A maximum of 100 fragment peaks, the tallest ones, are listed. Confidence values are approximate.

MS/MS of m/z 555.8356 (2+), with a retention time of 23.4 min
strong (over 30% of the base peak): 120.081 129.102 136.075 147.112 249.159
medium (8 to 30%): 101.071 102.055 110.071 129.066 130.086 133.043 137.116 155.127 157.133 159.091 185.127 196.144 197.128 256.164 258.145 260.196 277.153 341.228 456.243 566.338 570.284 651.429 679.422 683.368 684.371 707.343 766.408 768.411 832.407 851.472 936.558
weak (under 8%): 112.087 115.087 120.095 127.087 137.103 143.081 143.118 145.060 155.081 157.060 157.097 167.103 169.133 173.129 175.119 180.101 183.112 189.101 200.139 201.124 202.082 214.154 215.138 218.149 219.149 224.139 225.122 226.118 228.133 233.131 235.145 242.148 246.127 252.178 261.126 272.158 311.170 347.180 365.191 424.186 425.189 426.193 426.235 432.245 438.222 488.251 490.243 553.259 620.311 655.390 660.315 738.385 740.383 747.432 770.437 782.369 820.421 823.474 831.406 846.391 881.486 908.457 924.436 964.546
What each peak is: y1 147.112, y2 260.196, y3 432.245, y6 770.437, b2 185.127, b3 341.228, b5 566.338, b6 679.422, b7 851.472, b7++ 426.235, b8 964.546, y1-H2O 129.102, y1-NH3 130.086, a2 157.133, a6 651.429, a7 823.474, a8 936.558, Imm-Q 101.071, Imm-R-NH3 112.087
Best candidate: AIRPQID(+57.02)LK
Match probability: 0.90
Molecular formula: C49H87N15O14
Theoretical neutral mass: 1109.6557 Da
Matched intensity: 29%
Bonds covered: 6 of 8
Neutral mass: 1109.657 Da

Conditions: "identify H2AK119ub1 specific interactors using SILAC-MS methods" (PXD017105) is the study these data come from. The sample comes from Homo sapiens. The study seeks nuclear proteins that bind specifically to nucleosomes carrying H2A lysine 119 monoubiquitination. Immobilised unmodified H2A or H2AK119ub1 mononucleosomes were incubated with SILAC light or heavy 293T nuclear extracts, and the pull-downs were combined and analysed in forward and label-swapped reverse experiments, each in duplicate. Sample conditions: strain: HEK293T; material: nuclear extract pull-down; extract: mononucleosome pull-down, in-gel digest; bait: H2AK119ub1 mononucleosome and unmodified H2A mononucleosome mixed. Proteolysis was carried out with trypsin. Note that the data were acquired on Q Exactive with HCD fragmentation.